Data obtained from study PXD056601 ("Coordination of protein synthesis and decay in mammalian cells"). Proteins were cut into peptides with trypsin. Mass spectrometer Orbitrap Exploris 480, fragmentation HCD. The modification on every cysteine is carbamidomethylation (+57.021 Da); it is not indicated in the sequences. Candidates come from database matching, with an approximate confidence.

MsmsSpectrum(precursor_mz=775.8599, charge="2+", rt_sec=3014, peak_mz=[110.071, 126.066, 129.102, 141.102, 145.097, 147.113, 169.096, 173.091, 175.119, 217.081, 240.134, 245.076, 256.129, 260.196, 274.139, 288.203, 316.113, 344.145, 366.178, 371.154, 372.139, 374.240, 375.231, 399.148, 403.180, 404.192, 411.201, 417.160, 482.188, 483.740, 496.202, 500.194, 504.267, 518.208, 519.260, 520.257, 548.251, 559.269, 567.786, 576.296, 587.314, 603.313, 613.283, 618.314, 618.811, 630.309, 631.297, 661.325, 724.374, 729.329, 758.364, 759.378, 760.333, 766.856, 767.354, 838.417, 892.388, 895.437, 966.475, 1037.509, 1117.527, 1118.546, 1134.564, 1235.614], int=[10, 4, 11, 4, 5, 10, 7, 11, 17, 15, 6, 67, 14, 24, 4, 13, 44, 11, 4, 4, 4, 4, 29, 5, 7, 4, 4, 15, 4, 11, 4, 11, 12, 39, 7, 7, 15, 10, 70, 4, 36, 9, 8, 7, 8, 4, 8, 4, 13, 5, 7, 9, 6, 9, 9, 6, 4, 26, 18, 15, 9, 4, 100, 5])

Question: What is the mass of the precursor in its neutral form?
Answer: 1549.705 Da, where the mass equals 2 times (m/z − 1.00728).

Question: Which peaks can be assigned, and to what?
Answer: 110.071 immonium H; 141.102 int. PA-CO; 145.097 int. AT-CO; 169.096 int. PA; 173.091 int. AT; 175.119 y1; 217.081 a2; 240.134 int. PAA; 245.076 b2; 288.203 y2; 316.113 b3; 375.231 y3; 399.148 b4-H2O; 411.201 y7-NH3^2+; 417.160 b4; 483.740 y9^2+; 496.202 b5-H2O; 519.260 y10^2+; 559.269 y11-NH3^2+; 567.786 y11^2+; 587.314 y5; 618.314 y12^2+; 618.811 y12^2+ 13C; 724.374 y6; 766.856 parent-H2O^2+; 767.354 parent-NH3^2+; 838.417 y7; 895.437 y8; 966.475 y9; 1037.509 y10; 1117.527 y11-NH3; 1134.564 y11; 1235.614 y12

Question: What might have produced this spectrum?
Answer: {"DEATPAAGNHPDSLR": "99%"}

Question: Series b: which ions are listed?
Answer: b2, b3 and b4.

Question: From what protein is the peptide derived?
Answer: Torsin-1A-interacting protein 1 (Tor1aip1, Q921T2), residues 260 to 274.

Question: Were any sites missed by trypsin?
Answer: No site was missed.

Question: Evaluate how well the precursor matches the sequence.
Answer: Using the theoretical m/z of 775.8633, one obtains an error of -4.4 ppm.